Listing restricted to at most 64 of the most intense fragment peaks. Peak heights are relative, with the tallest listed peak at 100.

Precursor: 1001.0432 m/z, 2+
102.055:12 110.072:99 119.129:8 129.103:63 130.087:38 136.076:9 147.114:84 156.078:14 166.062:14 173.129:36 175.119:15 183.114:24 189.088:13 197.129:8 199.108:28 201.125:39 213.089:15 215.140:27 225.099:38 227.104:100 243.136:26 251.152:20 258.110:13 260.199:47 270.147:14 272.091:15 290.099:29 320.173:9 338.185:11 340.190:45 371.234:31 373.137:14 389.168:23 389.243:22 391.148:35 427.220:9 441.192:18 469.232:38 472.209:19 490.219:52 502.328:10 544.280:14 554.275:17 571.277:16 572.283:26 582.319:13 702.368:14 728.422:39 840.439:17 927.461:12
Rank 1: VTSSDVIHSFSLPELELK (confidence 90%)
Matched intensity: 84%; Bond coverage: 8 of 17; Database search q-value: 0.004; Observed mass: 2000.072 Da; Specificity: one end was not made by the enzyme; Order not shown by the fragments: V1-T2, S3-D5, V6-I7, H8-L12, P13-E14
Interpreted peaks:
y1 +K	147.114
y2 +L	260.199
y3 +E	389.243
y4 +L	502.328
y6 +PE	728.422
b2 +VT	201.125
b5 +SSD	490.219
b7 +VI	702.368
y1-18	129.103
y1-17	130.087
y3-18	371.234
b2-18	183.114
b3-18	270.147
b5-18	472.209
b6-18	571.277
a2	173.129
internal TS	189.088
internal PE-28	199.108
internal EL-28	215.140
internal HS	225.099
internal PE	227.104
internal EL	243.136
internal IH	251.152
internal SSD-18	272.091
internal SSD	290.099
internal IHS-18	320.173
internal IHS	338.185
internal LPE	340.190
internal SSDV	389.168
internal TSSD	391.148
internal SLPE	427.220
internal PELE	469.232
internal PELEL	582.319
imm E	102.055
imm H	110.072

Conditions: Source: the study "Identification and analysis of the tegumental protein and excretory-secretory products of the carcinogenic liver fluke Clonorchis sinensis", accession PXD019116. Organisms in this study: Rattus norvegicus and Clonorchis sinensis. Proteome characterisation of adult Clonorchis sinensis liver flukes, a carcinogenic parasite, to find excretory-secretory products, tegument proteins and outer surface proteins. Three fractions were each analysed once: 6-h culture supernatant, sequentially extracted tegument, and surface-biotinylated proteins purified by streptavidin. Proteins in urea lysis buffer were acetone precipitated, reduced, alkylated and trypsin digested, then desalted on Strata X SPE. NanoLC (EASY-nLC 1000, C18) coupled to an LTQ Orbitrap Elite, data-dependent top-20 HCD. Sample details: time: adult stage. Digest: trypsin. Tandem mass spectra were obtained on LTQ Orbitrap Elite.